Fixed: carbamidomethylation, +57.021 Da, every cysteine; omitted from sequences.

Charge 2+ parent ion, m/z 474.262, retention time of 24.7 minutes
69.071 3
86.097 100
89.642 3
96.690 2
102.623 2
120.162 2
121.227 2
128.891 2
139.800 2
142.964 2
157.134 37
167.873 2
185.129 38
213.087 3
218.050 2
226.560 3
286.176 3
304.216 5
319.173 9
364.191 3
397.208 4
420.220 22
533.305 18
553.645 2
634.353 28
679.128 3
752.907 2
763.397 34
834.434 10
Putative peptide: IAETLTGSR 0.99
Modified residues: none
Bonds covered: 6 of 8
Measured neutral mass: 946.509 Da
Labelled peaks: y3 = 319.173; y4 = 420.220; y5 = 533.305; y6 = 634.353; y7 = 763.397; y8 = 834.434; b2 = 185.129; b4-H2O = 397.208; a2 = 157.134; a3 = 286.176; L/I immonium = 86.097

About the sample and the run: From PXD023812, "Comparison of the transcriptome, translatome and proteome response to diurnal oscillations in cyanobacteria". Sampled organism(s): Synechocystis sp. PCC 6803 substr. GT-I. Cleavage enzyme: trypsin. Precursors were fragmented using HCD; instrument: Q Exactive HF.